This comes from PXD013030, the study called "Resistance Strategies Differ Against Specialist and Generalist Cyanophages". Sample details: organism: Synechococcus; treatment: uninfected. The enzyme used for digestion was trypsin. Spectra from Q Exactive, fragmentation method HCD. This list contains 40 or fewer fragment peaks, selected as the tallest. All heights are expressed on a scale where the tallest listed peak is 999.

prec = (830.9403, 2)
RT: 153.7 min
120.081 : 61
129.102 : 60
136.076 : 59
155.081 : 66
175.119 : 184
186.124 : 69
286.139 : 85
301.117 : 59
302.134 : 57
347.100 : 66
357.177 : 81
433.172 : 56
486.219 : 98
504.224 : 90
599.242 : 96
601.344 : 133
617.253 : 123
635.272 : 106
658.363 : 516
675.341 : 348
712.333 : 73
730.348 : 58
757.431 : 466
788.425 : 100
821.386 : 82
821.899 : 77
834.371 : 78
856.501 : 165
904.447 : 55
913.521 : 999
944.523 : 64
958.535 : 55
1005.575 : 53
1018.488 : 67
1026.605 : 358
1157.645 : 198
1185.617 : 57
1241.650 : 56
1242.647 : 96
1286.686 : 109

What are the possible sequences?
TTTAEMIGVVGGGQLAR
Reliability: 0.99

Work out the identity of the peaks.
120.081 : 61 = ?
129.102 : 60 = ?
136.076 : 59 = ?
155.081 : 66 = ?
175.119 : 184 = y1
186.124 : 69 = ?
286.139 : 85 = b3-H2O
301.117 : 59 = ?
302.134 : 57 = internal TAE
347.100 : 66 = ?
357.177 : 81 = b4-H2O
433.172 : 56 = internal TAEM
486.219 : 98 = b5-H2O
504.224 : 90 = ?
599.242 : 96 = ?
601.344 : 133 = y6
617.253 : 123 = ?
635.272 : 106 = b6
658.363 : 516 = y7
675.341 : 348 = ?
712.333 : 73 = ?
730.348 : 58 = b7-H2O
757.431 : 466 = y8
788.425 : 100 = ?
821.386 : 82 = ?
821.899 : 77 = ?
834.371 : 78 = ?
856.501 : 165 = y9
904.447 : 55 = b9
913.521 : 999 = y10
944.523 : 64 = ?
958.535 : 55 = ?
1005.575 : 53 = ?
1018.488 : 67 = ?
1026.605 : 358 = y11
1157.645 : 198 = y12
1185.617 : 57 = ?
1241.650 : 56 = ?
1242.647 : 96 = ?
1286.686 : 109 = y13

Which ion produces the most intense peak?
That peak, m/z 913.521, is y10: the last 10 residues (GVVGGGQLAR), charge 1+.

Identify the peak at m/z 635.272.
Ion b6 is the peak at m/z 635.272: the first 6 residues (TTTAEM), charge 1+.